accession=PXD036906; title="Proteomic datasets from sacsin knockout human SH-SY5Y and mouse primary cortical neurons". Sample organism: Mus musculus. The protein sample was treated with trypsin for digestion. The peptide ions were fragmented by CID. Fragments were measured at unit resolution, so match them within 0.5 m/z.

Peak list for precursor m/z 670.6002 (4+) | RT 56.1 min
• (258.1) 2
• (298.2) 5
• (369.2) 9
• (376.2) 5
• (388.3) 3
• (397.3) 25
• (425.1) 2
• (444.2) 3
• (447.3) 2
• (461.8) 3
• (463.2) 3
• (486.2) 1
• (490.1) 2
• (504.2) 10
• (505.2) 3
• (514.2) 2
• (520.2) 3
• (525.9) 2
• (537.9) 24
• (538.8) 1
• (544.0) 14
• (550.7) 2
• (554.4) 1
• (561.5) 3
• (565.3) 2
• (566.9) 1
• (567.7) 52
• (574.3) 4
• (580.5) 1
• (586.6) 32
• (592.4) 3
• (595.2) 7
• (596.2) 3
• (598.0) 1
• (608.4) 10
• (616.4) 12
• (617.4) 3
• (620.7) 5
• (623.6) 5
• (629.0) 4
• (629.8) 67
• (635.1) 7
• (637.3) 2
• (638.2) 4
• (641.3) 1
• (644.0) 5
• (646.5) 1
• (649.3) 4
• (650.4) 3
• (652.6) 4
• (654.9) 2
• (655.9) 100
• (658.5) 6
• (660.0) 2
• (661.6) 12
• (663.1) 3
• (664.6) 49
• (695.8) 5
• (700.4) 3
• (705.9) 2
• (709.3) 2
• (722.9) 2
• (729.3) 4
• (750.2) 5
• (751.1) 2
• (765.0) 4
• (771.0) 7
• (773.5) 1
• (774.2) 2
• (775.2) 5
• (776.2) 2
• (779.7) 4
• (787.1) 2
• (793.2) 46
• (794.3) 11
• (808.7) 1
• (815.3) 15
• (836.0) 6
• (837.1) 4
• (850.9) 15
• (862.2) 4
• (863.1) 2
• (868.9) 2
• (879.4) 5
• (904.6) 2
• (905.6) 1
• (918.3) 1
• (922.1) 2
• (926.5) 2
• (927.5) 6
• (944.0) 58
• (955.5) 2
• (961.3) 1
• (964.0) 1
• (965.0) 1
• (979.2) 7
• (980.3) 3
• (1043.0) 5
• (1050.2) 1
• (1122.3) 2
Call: [+229.1629]-K[+229.1629]EQAGQMPETAAGEPTPEPPR [very high, 99%]
PTMs: a TMT 6/10/11-plex tag on the N-terminus and a TMT 6/10/11-plex tag on K1
Precursor error: -0.8 ppm
Neutral mass: 2678.372 Da
Stretches of unproven order: K1-M7, E9-T10, P15-T16, P17-E18, P19-R21
Peak assignments:
- 369.2: y(3)
- 397.3: y(7)^2
- 595.2: y(5)
- 596.2: y(5) M+1
- 616.4: b(7)^2
- 664.6: b(8)^2
- 779.7: b(10)^2
- 793.2: y(7)
- 794.3: y(7) M+1
- 815.3: b(11)^2
- 850.9: b(12)^2
- 879.4: b(13)^2
- 944.0: b(14)^2
- 979.2: y(9)
- 980.3: y(9) M+1
- 1043.0: b(16)^2